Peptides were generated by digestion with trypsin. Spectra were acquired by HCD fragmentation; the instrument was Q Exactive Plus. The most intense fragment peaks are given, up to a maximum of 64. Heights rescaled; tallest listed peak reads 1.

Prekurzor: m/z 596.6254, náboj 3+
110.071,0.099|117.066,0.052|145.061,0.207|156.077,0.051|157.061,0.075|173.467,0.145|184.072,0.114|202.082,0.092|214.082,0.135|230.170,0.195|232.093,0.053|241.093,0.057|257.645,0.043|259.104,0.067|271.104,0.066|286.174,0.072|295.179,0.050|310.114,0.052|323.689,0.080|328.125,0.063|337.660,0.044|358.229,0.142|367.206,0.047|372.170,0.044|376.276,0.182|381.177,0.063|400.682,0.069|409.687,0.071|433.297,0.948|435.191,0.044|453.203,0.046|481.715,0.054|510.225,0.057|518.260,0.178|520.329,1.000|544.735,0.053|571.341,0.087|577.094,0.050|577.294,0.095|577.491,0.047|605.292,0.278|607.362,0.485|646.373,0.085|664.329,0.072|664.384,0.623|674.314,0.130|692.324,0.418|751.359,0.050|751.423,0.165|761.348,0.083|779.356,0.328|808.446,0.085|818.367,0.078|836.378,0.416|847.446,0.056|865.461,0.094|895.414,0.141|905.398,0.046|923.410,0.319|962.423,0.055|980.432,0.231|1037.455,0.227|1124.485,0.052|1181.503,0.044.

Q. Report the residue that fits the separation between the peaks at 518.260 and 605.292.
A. The spacing of 87.032 matches serine (S), whose residue mass is 87.032.

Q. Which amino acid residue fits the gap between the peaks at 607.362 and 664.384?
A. The interval measures 57.022 and matches glycine (G), residue mass 57.021.

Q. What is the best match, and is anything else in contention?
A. [TMT6plex]-QC[Carbamidomethyl]SSSGSGGSGSSGK[TMT6plex] (99%)

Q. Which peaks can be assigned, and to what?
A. 520.33 [y3]; 433.30 [y2]; 664.38 [y5]; 607.36 [y4]; 692.32 [b4]; 836.38 [b6]; 779.36 [b5]; 923.41 [b7]; 605.29 [b3]; 980.43 [b8]; 1037.46 [b9]; 145.06 [int(SG)]; 230.17 [cleaved tag]; 376.28 [y1]; 518.26 [b2]; 358.23 [b1]; 895.41 [a7]; 214.08 [int(SSG-18)]; 674.31 [b4-18]; 184.07 [int(GSG-18)]; 577.29 [a3]; 865.46 [y8]; 202.08 [int(GSG)]; 646.37 [y5-18]; 761.35 [b5-18]; 323.69 [y5-18^2]; 818.37 [b6-18]; 664.33 [a4]; 259.10 [int(GSGG)]; 847.45 [y8-18]; 962.42 [b8-18]; 232.09 [int(SSG)]; 1124.49 [b10]; 117.07 [int(SG-28)]; 295.18 [y4-18^2]; 751.36 [a5]; 367.21 [y6-18^2]; 905.40 [b7-18]; 1181.50 [b11]

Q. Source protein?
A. SH3b domain-containing protein (CTHT_0064900, G0SG36, Chaetomium thermophilum), residues 91 to 105.

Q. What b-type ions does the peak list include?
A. b1, b2, b3, b4, b5, b6, b7, b8, b9, b10 and b11.

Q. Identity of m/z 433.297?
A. It is y2 at m/z 433.297: the last 2 residues (GK), charge 1+.